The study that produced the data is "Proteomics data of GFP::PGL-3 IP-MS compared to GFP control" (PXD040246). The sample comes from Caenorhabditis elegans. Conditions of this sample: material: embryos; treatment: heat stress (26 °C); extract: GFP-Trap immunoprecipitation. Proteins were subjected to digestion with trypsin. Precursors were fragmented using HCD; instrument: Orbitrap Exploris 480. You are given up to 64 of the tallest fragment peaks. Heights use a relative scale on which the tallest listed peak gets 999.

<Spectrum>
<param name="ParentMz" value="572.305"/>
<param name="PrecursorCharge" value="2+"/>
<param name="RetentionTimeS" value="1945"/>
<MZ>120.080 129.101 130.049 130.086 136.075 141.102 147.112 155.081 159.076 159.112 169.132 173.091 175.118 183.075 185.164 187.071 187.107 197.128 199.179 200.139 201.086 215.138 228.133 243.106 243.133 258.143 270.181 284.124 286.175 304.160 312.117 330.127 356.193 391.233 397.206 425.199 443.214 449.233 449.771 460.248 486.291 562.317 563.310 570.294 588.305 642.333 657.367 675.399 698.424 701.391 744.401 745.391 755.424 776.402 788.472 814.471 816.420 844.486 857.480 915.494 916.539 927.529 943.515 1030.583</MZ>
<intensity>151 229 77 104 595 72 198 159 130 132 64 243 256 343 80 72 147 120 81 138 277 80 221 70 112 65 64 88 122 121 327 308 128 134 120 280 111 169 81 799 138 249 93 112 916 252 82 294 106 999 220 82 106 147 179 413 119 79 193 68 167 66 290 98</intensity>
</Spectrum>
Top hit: EAELLQGVER
Chance of being right: 99%
Close rivals: none in contention
Chemical formula: C48H82N14O18
Theoretical neutral mass: 1142.5932 Da
Backbone bonds with an ion: 7 of 9
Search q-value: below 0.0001
Assigned peaks:
m/z 701.39: y6
m/z 588.31: y5
m/z 460.25: y4
m/z 814.47: y7
m/z 183.08: b2-H2O
m/z 312.12: b3-H2O
m/z 330.13: b3
m/z 943.52: y8
m/z 425.20: b4-H2O
m/z 201.09: b2
m/z 175.12: y1
m/z 173.09: a2
m/z 304.16: y2
m/z 243.13: EL internal
m/z 570.29: y5-H2O
m/z 443.21: b4
m/z 215.14: EL-CO internal